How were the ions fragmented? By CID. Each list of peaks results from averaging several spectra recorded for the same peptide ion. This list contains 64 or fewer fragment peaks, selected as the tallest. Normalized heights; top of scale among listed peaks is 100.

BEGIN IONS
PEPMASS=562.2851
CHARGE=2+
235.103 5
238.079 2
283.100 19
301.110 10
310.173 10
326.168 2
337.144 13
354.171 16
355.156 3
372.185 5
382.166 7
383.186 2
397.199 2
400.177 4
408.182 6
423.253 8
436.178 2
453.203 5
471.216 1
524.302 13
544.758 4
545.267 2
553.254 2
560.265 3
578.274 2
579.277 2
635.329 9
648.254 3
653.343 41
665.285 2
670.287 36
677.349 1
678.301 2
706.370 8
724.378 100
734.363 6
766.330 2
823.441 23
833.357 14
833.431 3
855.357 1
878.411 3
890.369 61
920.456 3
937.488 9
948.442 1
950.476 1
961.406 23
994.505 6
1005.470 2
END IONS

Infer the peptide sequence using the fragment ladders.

For precursor m/z 562.2851 and charge 2+: neutral mass 1122.556 Da.

The y ladder begins at 19.018 (water plus a proton) and is read from the C-terminus:
y2 310.173: +291.155 = possibly K + Y (order not shown)
y3 423.253: +113.080 = L/I
y4 524.302: +101.049 = T
y5 653.343: +129.041 = E
y6 724.378: +71.035 = A
y7 823.441: +99.063 = V
y8 937.488: +114.047 = N
y9 994.505: +57.017 = G
From the last y ion to the whole peptide (MH+): 129.06 = E

b series, reading in from the N-terminus, initial value a proton (1.007):
b 301.110: +300.103 = possibly H + Y, or N + W (order not shown)
b 400.177: +99.067 = V
b 471.216: +71.039 = A

So far the sequence reads EGNVAETL[gap 291.155], with masses in place of the unread parts. Any L could be I.

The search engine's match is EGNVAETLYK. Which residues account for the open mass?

291.155 Da is YK, whose residues add up to 291.158.
Peptide mass: 1122.556 Da (calculated).

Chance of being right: 99%
Marked peaks: y6 = 724.378 | y5 = 653.343 | y7 = 823.441 | b3-H2O = 283.100 | y4 = 524.302 | b3 = 301.110 | y2 = 310.173 | y8 = 937.488 | y5-H2O = 635.329 | y6-H2O = 706.370 | y3 = 423.253 | b4-H2O = 382.166 | y9 = 994.505 | a4 = 372.185 | b5-H2O = 453.203 | b4 = 400.177 | y8-NH3 = 920.456 | b5 = 471.216